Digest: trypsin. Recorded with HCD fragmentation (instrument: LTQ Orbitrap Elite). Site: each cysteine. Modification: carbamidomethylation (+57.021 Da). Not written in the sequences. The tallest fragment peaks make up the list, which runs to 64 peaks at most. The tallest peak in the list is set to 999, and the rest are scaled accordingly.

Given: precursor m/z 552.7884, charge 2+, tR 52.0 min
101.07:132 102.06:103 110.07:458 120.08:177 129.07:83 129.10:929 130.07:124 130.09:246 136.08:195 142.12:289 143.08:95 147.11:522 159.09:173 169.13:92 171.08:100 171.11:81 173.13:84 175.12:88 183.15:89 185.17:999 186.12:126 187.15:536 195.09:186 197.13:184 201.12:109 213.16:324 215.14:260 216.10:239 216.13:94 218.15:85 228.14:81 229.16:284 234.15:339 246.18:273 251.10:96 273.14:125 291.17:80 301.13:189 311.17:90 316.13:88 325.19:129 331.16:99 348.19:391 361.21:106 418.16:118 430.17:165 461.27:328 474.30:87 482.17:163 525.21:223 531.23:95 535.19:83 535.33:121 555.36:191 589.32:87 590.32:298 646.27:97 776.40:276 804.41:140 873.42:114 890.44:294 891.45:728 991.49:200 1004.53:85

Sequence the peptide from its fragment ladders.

Precursor at m/z 552.7884 and 2+, hence neutral mass 1103.562 Da.

y series, reading in from the C-terminus, initial value water plus a proton (19.018):
y1 147.11: +128.09 = K
y2 234.15: +87.04 = S
y3 348.19: +114.04 = N
y4 461.27: +113.08 = L/I
y5 590.32: +129.05 = E
y6 776.40: +186.08 = W
y7 890.44: +114.04 = N
y8 991.49: +101.05 = T
Delta mass, final y ion to intact peptide (MH+): 113.08 = L/I

Match: ITNWEINSK, calculated mass 1103.561 Da. The ladders do not distinguish L from I.

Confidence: 99%
Peak labels:
- 102.06: immonium E
- 129.10: y(1)-H2O
- 130.09: y(1)-NH3
- 147.11: y(1)
- 159.09: immonium W
- 187.15: a(2)
- 197.13: b(2)-H2O
- 215.14: b(2)
- 216.13: y(2)-H2O
- 234.15: y(2)
- 311.17: b(3)-H2O
- 331.16: y(3)-NH3
- 348.19: y(3)
- 430.17: internal NWE
- 461.27: y(4)
- 590.32: y(5)
- 776.40: y(6)
- 873.42: y(7)-NH3
- 890.44: y(7)
- 991.49: y(8)
Looks chimeric with: VLSSQDLDVK (2+, m/z 552.30): b(2) 213.16, y(2) 246.18, y(3) 361.21, y(4) 474.30, y(5) 589.32, y(7) 804.41, y(8) 891.45, y(9) 1004.53